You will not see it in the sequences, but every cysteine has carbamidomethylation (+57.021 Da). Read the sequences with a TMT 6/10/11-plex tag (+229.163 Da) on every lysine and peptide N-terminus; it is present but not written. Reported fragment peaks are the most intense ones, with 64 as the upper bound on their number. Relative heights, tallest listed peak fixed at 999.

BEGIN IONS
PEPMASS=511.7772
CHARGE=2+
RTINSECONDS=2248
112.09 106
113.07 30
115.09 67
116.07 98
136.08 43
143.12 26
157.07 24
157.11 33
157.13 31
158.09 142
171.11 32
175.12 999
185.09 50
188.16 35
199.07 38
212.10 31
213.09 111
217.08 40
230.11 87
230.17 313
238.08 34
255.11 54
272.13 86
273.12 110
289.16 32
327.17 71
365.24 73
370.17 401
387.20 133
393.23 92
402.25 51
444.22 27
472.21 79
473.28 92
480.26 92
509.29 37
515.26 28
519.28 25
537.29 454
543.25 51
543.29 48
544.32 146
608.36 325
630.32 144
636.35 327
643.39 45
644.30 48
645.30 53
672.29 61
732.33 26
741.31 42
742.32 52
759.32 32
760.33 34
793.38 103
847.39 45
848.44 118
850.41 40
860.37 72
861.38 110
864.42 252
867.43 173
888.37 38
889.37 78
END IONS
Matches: {"YSGVPDR": "99%"}
Theoretical neutral mass: 1021.5395 Da; Matched intensity: 63%; Bond coverage: 5 of 6; Precursor neutral mass: 1021.540 Da; Stretches of unproven order: P5-D6
Matched peaks: 112.09 R-NH3 immonium; 136.08 Y immonium; 157.11 y(1)-H2O; 158.09 y(1)-NH3; 175.12 y(1); 185.09 PD-CO internal; 213.09 PD internal; 230.17 tag ion; 272.13 y(2)-H2O; 273.12 y(2)-NH3; 365.24 a(1); 370.17 y(3)-NH3; 387.20 y(3); 393.23 b(1); 480.26 b(2); 509.29 a(3); 519.28 b(3)-H2O; 537.29 b(3); 543.29 y(5); 608.36 a(4); 630.32 y(6); 636.35 b(4); 848.44 b(6)

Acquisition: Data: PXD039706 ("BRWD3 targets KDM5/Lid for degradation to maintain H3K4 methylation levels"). organism=Drosophila melanogaster. Sample details: material: embryos; time: 18-24 h after egg laying; extract: anti-HA immunoprecipitation; mixed conditions: BRWD3-HA IP and Oregon-R control IP, 3 replicates each. The digesting enzyme was trypsin. Acquisition: HCD on Orbitrap Fusion.